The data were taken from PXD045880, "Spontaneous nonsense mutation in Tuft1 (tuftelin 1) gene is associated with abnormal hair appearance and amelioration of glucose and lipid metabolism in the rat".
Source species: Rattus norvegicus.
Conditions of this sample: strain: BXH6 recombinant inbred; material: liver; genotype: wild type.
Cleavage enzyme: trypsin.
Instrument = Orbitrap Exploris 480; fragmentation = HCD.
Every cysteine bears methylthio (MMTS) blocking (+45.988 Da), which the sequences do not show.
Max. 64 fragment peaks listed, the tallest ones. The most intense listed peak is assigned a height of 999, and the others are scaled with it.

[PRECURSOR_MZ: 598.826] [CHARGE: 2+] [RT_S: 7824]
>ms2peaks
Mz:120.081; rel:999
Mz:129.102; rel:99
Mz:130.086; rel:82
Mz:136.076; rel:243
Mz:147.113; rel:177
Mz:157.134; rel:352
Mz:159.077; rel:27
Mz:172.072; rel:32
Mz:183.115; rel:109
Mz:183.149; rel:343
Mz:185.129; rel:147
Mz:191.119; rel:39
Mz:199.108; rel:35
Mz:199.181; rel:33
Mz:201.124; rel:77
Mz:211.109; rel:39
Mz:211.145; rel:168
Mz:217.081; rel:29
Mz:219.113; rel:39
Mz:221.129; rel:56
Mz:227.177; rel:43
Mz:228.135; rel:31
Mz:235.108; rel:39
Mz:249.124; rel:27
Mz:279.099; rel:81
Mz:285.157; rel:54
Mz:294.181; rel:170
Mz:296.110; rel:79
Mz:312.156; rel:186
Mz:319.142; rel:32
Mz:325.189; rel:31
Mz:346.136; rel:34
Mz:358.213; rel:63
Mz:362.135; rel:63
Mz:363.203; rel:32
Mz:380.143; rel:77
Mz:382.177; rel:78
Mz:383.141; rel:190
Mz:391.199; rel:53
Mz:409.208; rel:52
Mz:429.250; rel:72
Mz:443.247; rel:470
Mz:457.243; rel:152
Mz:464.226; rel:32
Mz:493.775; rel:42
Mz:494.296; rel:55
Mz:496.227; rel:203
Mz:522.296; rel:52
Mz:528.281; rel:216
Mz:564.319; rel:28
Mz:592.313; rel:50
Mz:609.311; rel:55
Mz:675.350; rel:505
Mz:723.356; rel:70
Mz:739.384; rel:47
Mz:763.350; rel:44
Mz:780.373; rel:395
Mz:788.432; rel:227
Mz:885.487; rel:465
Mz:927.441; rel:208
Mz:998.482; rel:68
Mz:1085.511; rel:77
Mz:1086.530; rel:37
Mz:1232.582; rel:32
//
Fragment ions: 147.113: y1, 294.181: y2, 457.243: y3, 528.281: y4, 675.350: y5, 788.432: y6, 885.487: y7, 443.247: y7²⁺, 493.775: y8²⁺, 211.109: b2, 312.156: b3, 409.208: b4, 522.296: b5, 129.102: y1-H2O, 130.086: y1-NH3, 391.199: b4-H2O, 183.115: a2, 494.296: a5, 183.149: int(PL-CO), 191.119: int(FA-CO), 199.108: int(TP), 201.124: int(VT), 211.145: int(PL), 219.113: int(FA), 235.108: int(AY), 358.213: int(PLF), 382.177: int(FAY), 429.250: int(PLFA), 592.313: int(PLFAY), 739.384: int(PLFAYF), 120.081: imm(F), 136.076: imm(Y)
Match: (-17.03)-QVTPLFAYFK (very high)
Modifications: cyclisation to pyroglutamate on the N-terminus; Chemical formula: C61H85N11O14; Protein's organism: Rattus norvegicus
Probable second peptide in the scan: ALYDTFSAFGNILSCK (3+, m/z 599.29): 185.129: b2, 296.110: y2, 383.141: y3, 496.227: y4, 609.311: y5, 723.356: y6, 780.373: y7, 927.441: y8, 998.482: y9, 1085.511: y10, 1232.582: y11